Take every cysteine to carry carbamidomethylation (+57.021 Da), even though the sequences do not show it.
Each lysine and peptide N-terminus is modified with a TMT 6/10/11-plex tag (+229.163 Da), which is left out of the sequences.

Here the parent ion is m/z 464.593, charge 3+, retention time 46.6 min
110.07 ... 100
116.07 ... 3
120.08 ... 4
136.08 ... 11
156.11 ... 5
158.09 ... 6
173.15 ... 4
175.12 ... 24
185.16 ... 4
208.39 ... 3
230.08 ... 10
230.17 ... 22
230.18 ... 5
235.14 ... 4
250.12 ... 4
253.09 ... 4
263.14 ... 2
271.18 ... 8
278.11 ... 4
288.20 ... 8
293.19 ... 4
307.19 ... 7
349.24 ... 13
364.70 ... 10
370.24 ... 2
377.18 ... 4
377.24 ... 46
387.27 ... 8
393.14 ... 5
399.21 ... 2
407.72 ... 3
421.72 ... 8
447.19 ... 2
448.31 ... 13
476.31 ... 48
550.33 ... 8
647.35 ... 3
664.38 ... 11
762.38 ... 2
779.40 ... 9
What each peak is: y1 175.12 | y2 288.20 | y3 387.27 | y4 550.33 | y5 664.38 | y6 779.40 | b1 377.24 | b2 476.31 | b3(2+) 307.19 | b4(2+) 364.70 | b5(2+) 421.72 | y1-NH3 158.09 | y2-NH3 271.18 | y3-NH3 370.24 | y5-NH3 647.35 | y6-NH3 762.38 | a1 349.24 | a2 448.31 | DN internal 230.08 | YV-CO internal 235.14 | NY-CO internal 250.12 | HD internal 253.09 | YV internal 263.14 | NY internal 278.11 | NYV internal 377.18 | DNY internal 393.14 | Imm-H 110.07 | Imm-F 120.08 | Imm-Y 136.08 | whole tag 230.17
Plausible peptides: {"FVHDNYVIR": "confident, 99%"}
Modifications: only the fixed ones
Molecular formula: C62[13C]4H99N16[15N]O16
Protein match: Carbamoyl-phosphate synthase [ammonia], mitochondrial (CPS1, P31327)
Measured neutral mass: 1390.757 Da

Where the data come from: The material is from Homo sapiens. Digestion of the proteins employed trypsin. Recorded with HCD fragmentation (instrument: Q Exactive HF).